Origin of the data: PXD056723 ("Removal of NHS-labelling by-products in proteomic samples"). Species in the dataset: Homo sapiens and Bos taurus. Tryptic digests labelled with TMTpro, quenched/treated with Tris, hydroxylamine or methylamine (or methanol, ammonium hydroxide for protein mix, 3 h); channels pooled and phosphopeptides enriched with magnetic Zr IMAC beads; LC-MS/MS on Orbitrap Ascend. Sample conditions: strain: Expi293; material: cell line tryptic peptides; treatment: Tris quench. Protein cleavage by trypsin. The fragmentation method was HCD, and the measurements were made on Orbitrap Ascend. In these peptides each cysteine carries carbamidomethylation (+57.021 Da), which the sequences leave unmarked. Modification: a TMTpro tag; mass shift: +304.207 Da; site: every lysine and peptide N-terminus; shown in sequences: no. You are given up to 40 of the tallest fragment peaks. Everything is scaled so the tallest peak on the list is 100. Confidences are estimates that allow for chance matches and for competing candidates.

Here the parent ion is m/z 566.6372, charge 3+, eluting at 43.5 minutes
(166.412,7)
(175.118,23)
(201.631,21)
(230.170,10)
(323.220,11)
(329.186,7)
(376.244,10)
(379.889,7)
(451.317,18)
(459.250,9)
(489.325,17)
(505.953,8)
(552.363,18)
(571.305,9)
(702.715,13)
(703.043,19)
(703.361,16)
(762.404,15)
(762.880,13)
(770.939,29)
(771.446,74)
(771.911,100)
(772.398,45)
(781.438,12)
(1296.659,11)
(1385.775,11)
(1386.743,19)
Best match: ALYESELADARR [90%]
PTMs: only the fixed ones; Cleavages seen: 4 of 11; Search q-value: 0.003; Protein match: Lamin-B2 (LMNB2, Q03252); Position in protein: 94-105; Taxon: Homo sapiens; Observed mass: 1696.890 Da; Residues whose order the peaks leave open: L2-E4, S5-D9, A10-R11
Ion assignments: 175.118 y1; 201.631 y3^2; 376.244 b1; 459.250 y8^2; 762.404 b11^2; 781.438 b4; 1296.659 b9